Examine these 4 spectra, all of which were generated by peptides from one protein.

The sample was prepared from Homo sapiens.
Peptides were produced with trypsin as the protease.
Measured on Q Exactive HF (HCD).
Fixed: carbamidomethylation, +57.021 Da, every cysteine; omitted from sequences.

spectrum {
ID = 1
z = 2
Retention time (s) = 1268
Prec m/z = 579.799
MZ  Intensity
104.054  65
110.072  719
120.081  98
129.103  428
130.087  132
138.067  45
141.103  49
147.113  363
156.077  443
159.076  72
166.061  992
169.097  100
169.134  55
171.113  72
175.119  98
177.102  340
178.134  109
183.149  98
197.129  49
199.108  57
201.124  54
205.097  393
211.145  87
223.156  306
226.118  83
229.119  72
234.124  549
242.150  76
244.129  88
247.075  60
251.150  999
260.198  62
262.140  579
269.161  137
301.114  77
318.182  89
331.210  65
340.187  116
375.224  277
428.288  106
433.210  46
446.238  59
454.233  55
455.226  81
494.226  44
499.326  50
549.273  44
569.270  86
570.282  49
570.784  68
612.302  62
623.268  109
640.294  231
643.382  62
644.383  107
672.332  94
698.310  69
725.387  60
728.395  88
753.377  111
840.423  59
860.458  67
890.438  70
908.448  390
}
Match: IHPLENGEIH 0.99
Fragment ions: y1 at 156.077, y2 at 269.161, y4 at 455.226, y5 at 569.270, y6 at 698.310, y8 at 908.448, b2 at 251.150, b8 at 890.438, y1-H2O at 138.067, a2 at 223.156, internal ENG at 301.114, internal PLE at 340.187, internal PLEN at 454.233, internal PLENGE at 640.294, immonium H at 110.072

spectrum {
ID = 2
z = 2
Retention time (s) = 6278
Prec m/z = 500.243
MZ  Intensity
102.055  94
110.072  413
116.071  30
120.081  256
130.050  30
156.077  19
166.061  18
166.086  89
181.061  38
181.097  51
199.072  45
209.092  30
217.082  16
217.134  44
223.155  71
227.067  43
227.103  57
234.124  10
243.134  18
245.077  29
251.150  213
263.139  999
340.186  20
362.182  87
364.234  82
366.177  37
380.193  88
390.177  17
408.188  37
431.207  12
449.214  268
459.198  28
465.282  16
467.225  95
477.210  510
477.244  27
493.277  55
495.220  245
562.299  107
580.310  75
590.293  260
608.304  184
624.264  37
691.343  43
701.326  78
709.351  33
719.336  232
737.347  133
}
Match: EDLHLEPF 0.99
Fragment ions: y1 at 166.086, y2 at 263.139, b2 at 245.077, b4 at 495.220, b5 at 608.304, b6 at 737.347, b2-H2O at 227.067, b4-H2O at 477.210, b5-H2O at 590.293, b6-H2O at 719.336, a1 at 102.055, a2 at 217.082, a4 at 467.225, a5 at 580.310, a6 at 709.351, internal EP-H2O at 209.092, internal LH-CO at 223.155, internal EP at 227.103, internal LE at 243.134, internal LH at 251.150, internal LEP at 340.186, internal HLE-H2O at 362.182, internal LHL at 364.234, internal DLH at 366.177, internal HLE at 380.193, internal HLEP at 477.244, internal LHLE at 493.277, immonium H at 110.072, immonium F at 120.081

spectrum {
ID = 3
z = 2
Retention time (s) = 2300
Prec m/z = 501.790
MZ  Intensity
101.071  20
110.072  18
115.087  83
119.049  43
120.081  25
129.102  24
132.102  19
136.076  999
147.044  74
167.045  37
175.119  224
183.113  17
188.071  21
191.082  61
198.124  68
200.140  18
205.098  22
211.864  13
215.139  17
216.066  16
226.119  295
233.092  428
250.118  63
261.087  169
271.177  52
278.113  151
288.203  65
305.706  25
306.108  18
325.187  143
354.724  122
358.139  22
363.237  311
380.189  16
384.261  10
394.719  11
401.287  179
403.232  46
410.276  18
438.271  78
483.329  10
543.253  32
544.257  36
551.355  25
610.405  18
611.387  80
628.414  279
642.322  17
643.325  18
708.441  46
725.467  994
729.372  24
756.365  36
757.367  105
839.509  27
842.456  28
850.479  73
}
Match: YNPQVIIR 0.99
Fragment ions: y1 at 175.119, y2 at 288.203, y3 at 401.287, y5 at 628.414, y6 at 725.467, y6²⁺ at 363.237, y7 at 839.509, b2 at 278.113, y2-NH3 at 271.177, y3-NH3 at 384.261, y4-NH3 at 483.329, y5-NH3 at 611.387, y6-NH3 at 708.441, y6-NH3²⁺ at 354.724, b2-NH3 at 261.087, b3-NH3 at 358.139, a2 at 250.118, internal PQ-CO at 198.124, internal PQ at 226.119, internal PQV at 325.187, internal PQVI at 438.271, internal PQVII at 551.355, immonium Q at 101.071, immonium Y at 136.076

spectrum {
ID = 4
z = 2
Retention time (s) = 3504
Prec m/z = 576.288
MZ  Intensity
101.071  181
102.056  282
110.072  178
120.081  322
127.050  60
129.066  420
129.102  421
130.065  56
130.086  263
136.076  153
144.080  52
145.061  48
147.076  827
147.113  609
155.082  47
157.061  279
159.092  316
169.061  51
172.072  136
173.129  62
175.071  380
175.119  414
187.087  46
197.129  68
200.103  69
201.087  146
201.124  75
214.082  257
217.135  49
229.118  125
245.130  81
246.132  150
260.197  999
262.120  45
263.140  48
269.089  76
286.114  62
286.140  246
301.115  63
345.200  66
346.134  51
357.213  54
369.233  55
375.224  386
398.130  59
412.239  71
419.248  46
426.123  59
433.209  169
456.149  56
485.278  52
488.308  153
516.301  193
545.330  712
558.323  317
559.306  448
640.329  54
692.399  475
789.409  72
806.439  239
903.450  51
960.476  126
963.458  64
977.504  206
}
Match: SSGNNFGLDLK 0.99
Fragment ions: y1 at 147.113, y2 at 260.197, y3 at 375.224, y4 at 488.308, y5 at 545.330, y6 at 692.399, y7 at 806.439, y9 at 977.504, b2 at 175.071, b4 at 346.134, y1-H2O at 129.102, y1-NH3 at 130.086, y3-H2O at 357.213, y7-NH3 at 789.409, y8-NH3 at 903.450, y9-NH3 at 960.476, b2-H2O at 157.061, b3-H2O at 214.082, a2 at 147.076, internal SG-H2O at 127.050, internal SG at 145.061, internal GN at 172.072, internal LD-CO at 201.124, internal LD at 229.118, internal NF at 262.120, internal GNN at 286.114, internal GLD at 286.140, internal FGLD at 433.209, immonium F at 120.081

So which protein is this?
Laminin subunit alpha-2 (LAMA2, P24043).